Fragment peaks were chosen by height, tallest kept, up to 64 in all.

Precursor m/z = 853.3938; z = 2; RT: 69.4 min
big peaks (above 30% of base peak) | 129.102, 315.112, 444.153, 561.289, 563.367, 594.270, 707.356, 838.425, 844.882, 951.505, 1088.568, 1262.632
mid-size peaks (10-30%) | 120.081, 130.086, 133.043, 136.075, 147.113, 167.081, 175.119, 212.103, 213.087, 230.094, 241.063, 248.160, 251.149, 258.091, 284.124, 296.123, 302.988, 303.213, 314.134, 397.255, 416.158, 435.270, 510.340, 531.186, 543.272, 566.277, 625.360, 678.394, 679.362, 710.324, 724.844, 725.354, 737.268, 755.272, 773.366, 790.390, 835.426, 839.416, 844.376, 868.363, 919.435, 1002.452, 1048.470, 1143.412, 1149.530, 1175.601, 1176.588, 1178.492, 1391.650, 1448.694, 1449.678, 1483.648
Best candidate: C(+57.02)PGESSHIC(+57.02)DFIRK (confidence 0.99)
Mods: carbamidomethylation on C1 and carbamidomethylation on C9 | Formula: C71H112N22O23S2 | Monoisotopic mass: 1704.7712 Da | Matched intensity: 53% | Taxon: Homo sapiens
Assigned peaks: 147.113 y1 | 303.213 y2 | 563.367 y4 | 678.394 y5 | 838.425 y6 | 951.505 y7 | 1088.568 y8 | 1175.601 y9 | 1262.632 y10 | 1448.694 y12 | 724.844 y12++ | 258.091 b2 | 315.112 b3 | 444.153 b4 | 531.186 b5 | 755.272 b7 | 868.363 b8 | 1143.412 b10 | 129.102 y1-H2O | 130.086 y1-NH3 | 737.268 b7-H2O | 133.043 a1 | 230.094 a2 | 416.158 a4 | 844.882 p-NH3++ | 251.149 int. HI | 284.124 int. PGE | 120.081 imm F

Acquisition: Derived from Homo sapiens. Experimental condition: material: cell line; strain: JHOS4. enzyme=trypsin. The data were collected using HCD fragmentation.